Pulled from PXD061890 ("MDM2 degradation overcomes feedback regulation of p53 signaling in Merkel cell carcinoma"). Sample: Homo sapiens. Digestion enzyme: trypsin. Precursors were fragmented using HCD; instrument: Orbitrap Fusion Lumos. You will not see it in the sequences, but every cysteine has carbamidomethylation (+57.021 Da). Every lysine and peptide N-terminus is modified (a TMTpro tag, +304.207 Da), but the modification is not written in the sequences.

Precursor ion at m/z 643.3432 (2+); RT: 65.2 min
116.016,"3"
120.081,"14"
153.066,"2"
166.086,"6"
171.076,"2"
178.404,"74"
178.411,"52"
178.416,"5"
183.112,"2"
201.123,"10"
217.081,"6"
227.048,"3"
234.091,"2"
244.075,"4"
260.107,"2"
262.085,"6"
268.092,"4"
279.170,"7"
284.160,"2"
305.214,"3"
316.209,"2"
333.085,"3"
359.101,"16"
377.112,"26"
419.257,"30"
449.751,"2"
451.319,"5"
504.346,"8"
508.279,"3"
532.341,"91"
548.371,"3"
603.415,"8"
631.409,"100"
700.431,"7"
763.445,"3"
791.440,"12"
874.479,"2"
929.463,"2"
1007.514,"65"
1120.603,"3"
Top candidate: NLVCTDLF - confident
Mods: only the fixed ones | Formula: C51[13C]7H93N11[15N]2O17S | Mass error: +0.8 ppm | Matched intensity: 69% | Backbone bonds with an ion: 6 of 7 | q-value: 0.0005 | Taxon: Homo sapiens | Neutral mass: 1284.672 Da
Marked peaks: 166.086: y1; 279.170: y2; 419.257: b1; 532.341: b2; 631.409: b3; 791.440: b4; 1007.514: b6; 1120.603: b7; 874.479: b5-H2O; 504.346: a2; 603.415: a3; 763.445: a4; 217.081: internal-TD; 234.091: internal-CT-CO; 244.075: internal-CT-H2O; 260.107: internal-VC; 262.085: internal-CT; 359.101: internal-CTD-H2O; 377.112: internal-CTD; 120.081: imm F; 305.214: intact tag